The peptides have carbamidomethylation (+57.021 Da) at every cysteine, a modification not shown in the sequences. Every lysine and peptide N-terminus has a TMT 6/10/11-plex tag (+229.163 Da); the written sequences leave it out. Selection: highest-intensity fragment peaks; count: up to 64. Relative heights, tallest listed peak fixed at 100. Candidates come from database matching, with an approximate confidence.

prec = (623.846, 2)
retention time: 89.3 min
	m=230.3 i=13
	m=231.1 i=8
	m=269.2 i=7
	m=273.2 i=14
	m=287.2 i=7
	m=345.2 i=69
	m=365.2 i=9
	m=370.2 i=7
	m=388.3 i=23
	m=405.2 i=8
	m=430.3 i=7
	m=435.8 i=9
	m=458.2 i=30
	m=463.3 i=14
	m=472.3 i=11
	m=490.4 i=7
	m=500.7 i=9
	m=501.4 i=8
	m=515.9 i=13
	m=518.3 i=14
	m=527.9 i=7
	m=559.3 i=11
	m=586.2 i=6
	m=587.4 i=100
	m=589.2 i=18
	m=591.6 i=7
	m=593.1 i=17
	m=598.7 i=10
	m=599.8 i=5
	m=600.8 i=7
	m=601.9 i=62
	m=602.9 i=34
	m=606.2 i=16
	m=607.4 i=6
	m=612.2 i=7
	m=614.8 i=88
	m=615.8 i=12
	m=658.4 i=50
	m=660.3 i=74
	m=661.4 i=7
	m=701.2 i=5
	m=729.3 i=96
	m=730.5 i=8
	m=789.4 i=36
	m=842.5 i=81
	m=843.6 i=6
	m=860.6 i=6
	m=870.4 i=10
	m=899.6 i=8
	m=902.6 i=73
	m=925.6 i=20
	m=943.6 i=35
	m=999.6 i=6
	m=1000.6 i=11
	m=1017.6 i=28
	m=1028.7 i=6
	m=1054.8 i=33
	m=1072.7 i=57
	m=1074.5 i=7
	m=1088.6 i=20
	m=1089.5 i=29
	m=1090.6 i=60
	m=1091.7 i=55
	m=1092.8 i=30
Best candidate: DLEAALTER
Match confidence: almost certain, 99%
Alternative assignments: n/a
Modifications: only the fixed ones
Calculated monoisotopic mass: 1245.6768 Da
Intensity explained: 59%
Backbone bonds with an ion: 8 of 8
Taxon: Paratrimastix pyriformis
Neutral mass: 1245.677 Da
Annotated peaks:
287.2	y2-NH3
345.2	b1
388.3	y3-NH3
405.2	y3
430.3	a2
458.2	b2
501.4	y4-NH3
518.3	y4
559.3	a3
587.4	b3
589.2	y5
614.8	precursor-H2O++
658.4	b4
660.3	y6
661.4	y6 M+1
729.3	b5
789.4	y7
842.5	b6
843.6	b6 M+1
902.6	y8
925.6	b7-H2O
943.6	b7
1072.7	b8

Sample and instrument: Sample: Paratrimastix pyriformis. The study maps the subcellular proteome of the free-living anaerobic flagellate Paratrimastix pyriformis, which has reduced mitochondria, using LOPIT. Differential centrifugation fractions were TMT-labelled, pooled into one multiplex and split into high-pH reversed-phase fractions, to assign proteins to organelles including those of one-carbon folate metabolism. Conditions of this sample: material: cells; tmt channels: differential centrifugation subcellular fractions (LOPIT). Proteolysis was carried out with trypsin. Measured on Orbitrap Fusion (CID). Fragment m/z values are accurate only to about 0.5.